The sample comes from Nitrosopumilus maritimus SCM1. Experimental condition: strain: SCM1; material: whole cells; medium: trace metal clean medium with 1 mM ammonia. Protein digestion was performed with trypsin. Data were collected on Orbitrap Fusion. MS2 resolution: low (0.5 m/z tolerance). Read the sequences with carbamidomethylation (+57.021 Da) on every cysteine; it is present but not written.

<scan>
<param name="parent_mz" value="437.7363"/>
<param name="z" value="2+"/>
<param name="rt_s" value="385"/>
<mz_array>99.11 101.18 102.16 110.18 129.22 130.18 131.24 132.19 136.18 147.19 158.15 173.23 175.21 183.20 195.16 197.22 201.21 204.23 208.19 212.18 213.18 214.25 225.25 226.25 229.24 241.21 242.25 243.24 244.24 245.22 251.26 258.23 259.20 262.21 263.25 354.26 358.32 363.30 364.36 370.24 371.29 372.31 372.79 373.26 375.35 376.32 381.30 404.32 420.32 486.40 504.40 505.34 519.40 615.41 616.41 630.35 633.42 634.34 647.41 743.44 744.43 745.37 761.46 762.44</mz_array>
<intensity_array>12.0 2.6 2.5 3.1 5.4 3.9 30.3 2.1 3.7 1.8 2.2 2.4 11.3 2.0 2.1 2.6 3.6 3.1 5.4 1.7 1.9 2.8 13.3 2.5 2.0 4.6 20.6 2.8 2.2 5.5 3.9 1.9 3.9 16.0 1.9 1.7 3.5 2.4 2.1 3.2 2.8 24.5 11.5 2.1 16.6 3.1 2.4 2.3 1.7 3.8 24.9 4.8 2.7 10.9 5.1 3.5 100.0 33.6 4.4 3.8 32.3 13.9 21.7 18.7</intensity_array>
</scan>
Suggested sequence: LQEEISR
Reliability: 99%
PTMs: none | Chemical formula: C36H63N11O14 | Matched intensity: 68% | Bond coverage: 6 of 6 | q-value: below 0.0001 | Protein: Chemotaxis protein (Nmar_0445, A9A5E2) | Protein positions: 121-127 | Taxon: Nitrosopumilus maritimus | Stretches of unproven order: none
Annotation: y5 = 633.42, y5 13C = 634.34, y6-17 = 744.43, y4 = 504.40, y6-18(2+) = 372.31, y6 = 761.46, b2 = 242.25, y3 = 375.35, y2 = 262.21, y6-17 13C = 745.37, b2-17 = 225.25, y1 = 175.21, y5-18 = 615.41, y2-17 = 245.22, y4 13C = 505.34, y4-18 = 486.40, y6-18 = 743.44, y3-17 = 358.32, y3 13C = 376.32, b3 = 371.29, a2 = 214.25, y6(2+) = 381.30, y1-17 = 158.15, b3-17 = 354.26